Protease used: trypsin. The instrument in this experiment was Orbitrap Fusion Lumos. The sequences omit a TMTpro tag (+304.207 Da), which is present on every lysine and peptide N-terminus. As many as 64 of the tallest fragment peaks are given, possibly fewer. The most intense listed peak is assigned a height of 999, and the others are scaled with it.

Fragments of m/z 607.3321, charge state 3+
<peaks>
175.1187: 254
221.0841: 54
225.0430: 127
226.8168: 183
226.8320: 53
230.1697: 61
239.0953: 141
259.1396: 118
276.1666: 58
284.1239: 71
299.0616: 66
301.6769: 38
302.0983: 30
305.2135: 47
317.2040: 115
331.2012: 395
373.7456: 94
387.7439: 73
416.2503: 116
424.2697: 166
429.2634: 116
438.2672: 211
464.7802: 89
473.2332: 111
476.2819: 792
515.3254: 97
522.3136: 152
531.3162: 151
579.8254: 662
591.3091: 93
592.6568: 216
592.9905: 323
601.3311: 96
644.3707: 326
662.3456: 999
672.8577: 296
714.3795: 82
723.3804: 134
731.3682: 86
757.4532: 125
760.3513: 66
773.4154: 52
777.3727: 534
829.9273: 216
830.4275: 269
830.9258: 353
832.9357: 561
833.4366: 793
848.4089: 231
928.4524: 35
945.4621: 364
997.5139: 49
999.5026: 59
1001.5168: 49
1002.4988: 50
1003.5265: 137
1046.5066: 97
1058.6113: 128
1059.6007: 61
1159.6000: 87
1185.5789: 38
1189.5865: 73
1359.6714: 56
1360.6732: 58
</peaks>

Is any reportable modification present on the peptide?
Yes, deamidation on N8.

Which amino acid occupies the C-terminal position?
R (arginine).

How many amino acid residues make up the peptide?
It has 14 residues.

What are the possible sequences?
RAEITPAN[Deamidated]ADTVTR, 0.99

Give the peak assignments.
* 175.1187 = y1
* 259.1396 = y2-NH3
* 276.1666 = y2
* 284.1239 = PAN[Deamidated] internal
* 302.0983 = N[Deamidated]AD internal
* 305.2135 = intact tag
* 331.2012 = b3++
* 387.7439 = b4++
* 429.2634 = b5-H2O++
* 438.2672 = b5++
* 473.2332 = y9++
* 476.2819 = y4
* 515.3254 = b2-NH3
* 522.3136 = b7++
* 579.8254 = b8++
* 591.3091 = y5
* 601.3311 = prec-H2O+++
* 644.3707 = b3-NH3
* 662.3456 = y6
* 672.8577 = b10++
* 714.3795 = b11-H2O++
* 723.3804 = b11++
* 757.4532 = b4-NH3
* 760.3513 = y7-NH3
* 777.3727 = y7
* 848.4089 = y8
* 945.4621 = y9
* 1046.5066 = y10
* 1159.6000 = y11
* 1359.6714 = y13
* 1360.6732 = y13 13C

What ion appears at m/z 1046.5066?
m/z 1046.5066 = y10; the last 10 residues (TPANADTVTR), charge 1+.

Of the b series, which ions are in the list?
b3, b4, b5, b7, b8, b10 and b11.